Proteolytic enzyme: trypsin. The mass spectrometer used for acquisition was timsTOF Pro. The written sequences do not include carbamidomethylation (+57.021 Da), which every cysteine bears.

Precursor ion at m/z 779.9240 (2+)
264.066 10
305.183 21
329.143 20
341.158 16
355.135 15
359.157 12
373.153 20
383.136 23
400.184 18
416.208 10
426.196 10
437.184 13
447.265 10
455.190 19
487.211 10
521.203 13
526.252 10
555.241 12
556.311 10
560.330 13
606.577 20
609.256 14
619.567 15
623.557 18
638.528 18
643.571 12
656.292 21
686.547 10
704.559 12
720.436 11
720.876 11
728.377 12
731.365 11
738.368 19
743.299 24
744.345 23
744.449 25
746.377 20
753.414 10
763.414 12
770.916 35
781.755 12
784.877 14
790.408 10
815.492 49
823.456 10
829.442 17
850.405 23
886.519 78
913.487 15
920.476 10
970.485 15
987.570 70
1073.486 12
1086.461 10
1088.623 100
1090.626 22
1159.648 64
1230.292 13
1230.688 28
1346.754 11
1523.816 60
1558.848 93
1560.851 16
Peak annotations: {"305.183": "y3 +SAK", "447.265": "y5 +AA", "560.330": "y6 +I", "744.449": "y8 +AI", "815.492": "y9 +A", "886.519": "y10 +A", "987.570": "y11 +T", "1088.623": "y12 +T", "1159.648": "y13 +A", "1230.688": "y14 +A", "329.143": "b3 +VND", "400.184": "b4 +A", "744.345": "b8", "555.241": "b6-NH3", "656.292": "b7-NH3", "770.916": "prec-H2O^2"}
Best hit: VNDAATTAAAIIAASAK [firm]
Precursor mass error: -1.8 ppm | Bonds covered: 10 of 16 | Order taken from the database: V1-D3, A10-I11, S15-K17